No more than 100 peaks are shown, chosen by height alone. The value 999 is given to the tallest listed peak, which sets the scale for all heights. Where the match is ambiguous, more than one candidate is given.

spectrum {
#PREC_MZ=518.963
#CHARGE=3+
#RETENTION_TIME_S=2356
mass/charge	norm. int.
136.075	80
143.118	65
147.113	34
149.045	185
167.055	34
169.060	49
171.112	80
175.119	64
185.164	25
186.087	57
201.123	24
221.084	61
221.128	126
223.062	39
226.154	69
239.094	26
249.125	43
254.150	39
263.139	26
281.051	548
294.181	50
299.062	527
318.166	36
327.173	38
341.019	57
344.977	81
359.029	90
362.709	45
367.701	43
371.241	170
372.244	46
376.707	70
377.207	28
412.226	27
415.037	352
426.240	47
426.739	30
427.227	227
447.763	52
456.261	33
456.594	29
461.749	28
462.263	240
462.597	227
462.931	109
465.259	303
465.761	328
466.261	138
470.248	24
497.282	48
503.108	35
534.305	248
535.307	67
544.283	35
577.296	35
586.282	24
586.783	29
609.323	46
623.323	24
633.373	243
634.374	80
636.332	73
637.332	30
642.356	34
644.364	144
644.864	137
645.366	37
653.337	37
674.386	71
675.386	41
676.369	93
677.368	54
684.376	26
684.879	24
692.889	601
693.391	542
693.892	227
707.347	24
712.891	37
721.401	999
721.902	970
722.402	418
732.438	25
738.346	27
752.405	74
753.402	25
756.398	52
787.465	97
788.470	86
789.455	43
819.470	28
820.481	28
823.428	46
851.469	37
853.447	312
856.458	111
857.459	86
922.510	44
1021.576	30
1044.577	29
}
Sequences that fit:
  LGPSRPQSVVYPVR - near certain
Molecular formula: C70H115N21O19
Theoretical neutral mass: 1553.8678 Da
Intensity explained: 59%
Cleavages seen: 10 of 13
Order taken from the database: S4-R5, P6-Q7, P12-V13
Labelled peaks: imm(Y) 136.075 | a2 143.118 | b2 171.112 | y1 175.119 | int VY 263.139 | y3 371.241 | y3 isotope 372.244 | b8^2 412.226 | y12^3 462.263 | y12^3 isotope 462.597 | y12^3 2nd isotope 462.931 | y8-H2O^2 465.259 | y8-NH3^2 465.761 | y8-NH3^2 isotope 466.261 | y4 534.305 | y4 isotope 535.307 | y5 633.373 | y5 isotope 634.374 | y11^2 644.364 | y11^2 isotope 644.864 | y11^2 2nd isotope 645.366 | int PSRPQS 653.337 | y12-NH3^2 684.376 | y12-NH3^2 isotope 684.879 | y12^2 692.889 | y12^2 isotope 693.391 | y12^2 2nd isotope 693.892 | y13-NH3^2 712.891 | y13^2 721.401 | y13^2 isotope 721.902 | y13^2 2nd isotope 722.402 | y6 732.438 | y7 819.470 | b8 823.428 | b9 922.510 | b10 1021.576 | y9 1044.577

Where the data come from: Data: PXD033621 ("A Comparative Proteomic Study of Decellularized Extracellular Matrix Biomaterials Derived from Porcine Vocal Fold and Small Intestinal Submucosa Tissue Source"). The analysed material came from Sus scrofa. The study compares the proteomes of decellularized extracellular matrix (dECM) biomaterials from two porcine tissue sources. Native vocal fold tissue, vocal fold dECM, and a commercial small intestinal submucosa dECM were each analysed in six runs. Sample conditions: material: vocal fold; treatment: native (not decellularized). Digestion: trypsin. Instrument for these spectra: Orbitrap Fusion.